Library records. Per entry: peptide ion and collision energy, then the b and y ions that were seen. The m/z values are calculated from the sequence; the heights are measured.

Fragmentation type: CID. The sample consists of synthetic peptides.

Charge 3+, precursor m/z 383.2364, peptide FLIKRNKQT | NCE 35
120.066 = 17% y1
261.160 = 14% b2
323.685 = 2% y5(2+)
376.219 = 2% y3
444.275 = 100% y7(2+)
450.793 = 13% b7(2+)
500.817 = 41% y8(2+)
514.822 = 12% b8(2+)

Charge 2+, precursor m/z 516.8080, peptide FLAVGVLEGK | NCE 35
204.134 = 3% y2
261.160 = 37% b2
332.197 = 21% b3
333.177 = 10% y3
386.732 = 2% y8(2+)
431.265 = 21% b4
446.261 = 6% y4
488.287 = 4% b5
545.329 = 5% y5
587.355 = 5% b6
602.351 = 51% y6
700.439 = 5% b7
701.419 = 29% y7
772.456 = 100% y8
829.482 = 5% b8
885.540 = 2% y9
886.503 = 1% b9

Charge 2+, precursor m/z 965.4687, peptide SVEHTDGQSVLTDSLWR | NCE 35
361.198 = 3% y2
453.209 = 6% b4
471.202 = 3% b9(2+)
520.736 = 4% b10(2+)
538.790 = 1% y9(2+)
554.257 = 6% b5
561.314 = 22% y4
577.278 = 3% b11(2+)
669.284 = 10% b6
676.341 = 9% y5
685.315 = 1% b13(2+)
688.844 = 1% y12(2+)
726.305 = 4% b7
728.831 = 3% b14(2+)
739.368 = 1% y13(2+)
777.389 = 100% y6
785.373 = 3% b15(2+)
807.897 = 29% y14(2+)
854.364 = 19% b8
872.418 = 18% y15(2+)
878.413 = 3% b16(2+)
890.473 = 31% y7
921.953 = 13% y16(2+)
941.396 = 7% b9
989.541 = 7% y8
1040.464 = 10% b10
1076.573 = 22% y9
1153.548 = 13% b11
1204.632 = 6% y10
1254.596 = 4% b12
1261.654 = 25% y11
1369.623 = 16% b13
1376.680 = 16% y12
1456.655 = 3% b14
1477.728 = 13% y13
1569.739 = 4% b15
1755.818 = 4% b16

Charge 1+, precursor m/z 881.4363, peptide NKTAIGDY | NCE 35
297.108 = 3% y2
344.193 = 17% b3
354.130 = 3% y3
415.230 = 24% b4
467.214 = 21% y4
528.314 = 83% b5
538.251 = 5% y5
585.336 = 22% b6
639.298 = 34% y6
700.362 = 100% b7
767.393 = 13% y7

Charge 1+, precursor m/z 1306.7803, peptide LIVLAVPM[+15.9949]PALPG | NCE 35
454.266 = 2% y5
510.365 = 2% b5
609.433 = 9% b6
698.354 = 59% y7
797.423 = 3% y8
853.522 = 9% b8
868.460 = 3% y9
981.544 = 2% y10
1021.611 = 12% b10
1134.696 = 100% b11
1231.748 = 2% b12

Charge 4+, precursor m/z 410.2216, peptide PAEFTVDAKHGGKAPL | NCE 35
169.097 = 1% b2
229.155 = 3% y2
271.668 = 2% y6(2+)
293.512 = 14% y9(3+)
298.140 = 2% b3
300.192 = 5% y3
331.854 = 8% y10(3+)
340.198 = 4% y7(2+)
364.877 = 12% y11(3+)
366.186 = 3% b10(3+)
398.559 = 6% y12(3+)
404.245 = 1% y8(2+)
439.764 = 8% y9(2+)
445.208 = 6% b4
447.582 = 3% y13(3+)
480.245 = 1% b9(2+)
485.308 = 7% y5
490.596 = 3% y14(3+)
497.277 = 100% y10(2+)
502.928 = 3% b15(3+)
514.275 = 7% y15(3+)
542.330 = 2% y6
546.256 = 25% b5
548.775 = 2% b10(2+)
597.336 = 2% y12(2+)
670.870 = 2% y13(2+)
679.389 = 3% y7
760.351 = 2% b7

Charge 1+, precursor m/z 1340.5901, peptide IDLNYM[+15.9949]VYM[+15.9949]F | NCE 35
456.245 = 2% b4
476.185 = 14% y3
575.253 = 7% y4
619.309 = 11% b5
722.289 = 33% y5
766.344 = 38% b6
865.412 = 74% b7
885.352 = 25% y6
999.395 = 13% y7
1028.476 = 74% b8
1112.479 = 28% y8
1175.511 = 100% b9
1227.506 = 1% y9

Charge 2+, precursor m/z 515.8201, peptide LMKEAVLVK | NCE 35
147.113 = 1% y1
245.132 = 8% b2
246.181 = 6% y2
359.265 = 8% y3
373.227 = 3% b3
393.758 = 87% y7(2+)
458.334 = 6% y4
459.278 = 47% y8(2+)
502.269 = 10% b4
529.371 = 18% y5
573.307 = 3% b5
658.413 = 61% y6
672.375 = 9% b6
785.459 = 14% b7
786.508 = 100% y7
884.527 = 20% b8
917.549 = 8% y8

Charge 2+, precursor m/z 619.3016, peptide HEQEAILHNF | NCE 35
267.109 = 10% b2
280.129 = 6% y2
395.167 = 2% b3
417.188 = 16% y3
479.741 = 39% b8(2+)
524.210 = 5% b4
530.272 = 14% y4
536.762 = 100% b9(2+)
550.772 = 1% y9(2+)
595.247 = 8% b5
643.356 = 5% y5
708.331 = 21% b6
714.393 = 6% y6
821.415 = 36% b7
843.436 = 4% y7
958.474 = 12% b8
971.495 = 10% y8
1100.537 = 6% y9

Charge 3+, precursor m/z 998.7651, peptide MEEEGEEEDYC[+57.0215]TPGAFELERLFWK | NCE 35
333.192 = 1% y2
390.133 = 6% b3
480.261 = 1% y3
496.290 = 3% y7(2+)
519.176 = 8% b4
560.811 = 2% y8(2+)
576.197 = 2% b5
593.345 = 1% y4
634.345 = 4% y9(2+)
669.864 = 4% y10(2+)
698.375 = 3% y11(2+)
705.240 = 6% b6
746.901 = 51% y12(2+)
749.446 = 3% y5
797.425 = 26% y13(2+)
834.282 = 7% b7
877.440 = 34% y14(2+)
878.488 = 11% y6
958.972 = 52% y15(2+)
963.325 = 12% b8
1016.485 = 41% y16(2+)
1078.352 = 7% b9
1081.007 = 59% y17(2+)
1120.615 = 2% y8
1145.528 = 79% y18(2+)
1201.475 = 6% b20(2+)
1210.049 = 8% y19(2+)
1238.560 = 100% y20(2+)
1241.415 = 7% b10
1258.017 = 2% b21(2+)
1267.683 = 2% y9
1303.081 = 48% y21(2+)
1331.552 = 2% b22(2+)
1367.603 = 54% y22(2+)
1401.446 = 3% b11
1424.591 = 3% b23(2+)
1432.124 = 10% y23(2+)
1492.795 = 2% y12
1502.493 = 7% b12

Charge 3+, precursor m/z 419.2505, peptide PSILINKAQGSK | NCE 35
185.092 = 19% b2
298.176 = 11% b3
366.704 = 13% y7(2+)
411.260 = 12% b4
423.246 = 4% y8(2+)
479.788 = 75% y9(2+)
490.262 = 3% y5
524.344 = 2% b5
536.330 = 83% y10(2+)
555.319 = 6% b11(2+)
579.846 = 100% y11(2+)
732.400 = 2% y7
845.484 = 6% y8